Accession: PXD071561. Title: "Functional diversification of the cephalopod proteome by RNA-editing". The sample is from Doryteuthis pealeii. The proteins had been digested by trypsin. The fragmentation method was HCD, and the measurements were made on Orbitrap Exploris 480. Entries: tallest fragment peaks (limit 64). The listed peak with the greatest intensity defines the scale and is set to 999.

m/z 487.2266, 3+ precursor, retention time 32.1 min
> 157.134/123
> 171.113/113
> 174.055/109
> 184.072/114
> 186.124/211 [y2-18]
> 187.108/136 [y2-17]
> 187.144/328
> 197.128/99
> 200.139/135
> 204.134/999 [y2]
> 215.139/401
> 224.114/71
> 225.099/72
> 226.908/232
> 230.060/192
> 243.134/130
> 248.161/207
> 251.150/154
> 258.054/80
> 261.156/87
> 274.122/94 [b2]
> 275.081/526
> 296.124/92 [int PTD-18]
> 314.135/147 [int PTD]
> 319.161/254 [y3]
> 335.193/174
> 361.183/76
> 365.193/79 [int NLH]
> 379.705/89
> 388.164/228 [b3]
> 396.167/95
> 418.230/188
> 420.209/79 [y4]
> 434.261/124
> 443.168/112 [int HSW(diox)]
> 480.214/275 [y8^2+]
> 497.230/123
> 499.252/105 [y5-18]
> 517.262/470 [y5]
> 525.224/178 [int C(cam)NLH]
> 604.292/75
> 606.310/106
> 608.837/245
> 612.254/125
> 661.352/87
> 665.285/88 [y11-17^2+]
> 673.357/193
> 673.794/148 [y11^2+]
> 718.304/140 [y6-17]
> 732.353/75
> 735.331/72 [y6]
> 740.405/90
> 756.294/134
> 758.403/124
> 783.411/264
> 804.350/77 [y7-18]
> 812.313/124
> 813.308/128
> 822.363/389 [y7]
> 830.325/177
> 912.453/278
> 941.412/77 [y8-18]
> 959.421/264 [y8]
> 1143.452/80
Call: IC(cam)NLHSW(diox)PTDGK - strong, 90%
Theoretical neutral mass: 1458.6562 Da; Mass error: +1.2 ppm; Backbone bonds with an ion: 10 of 11; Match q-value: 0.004; Measured neutral mass: 1458.658 Da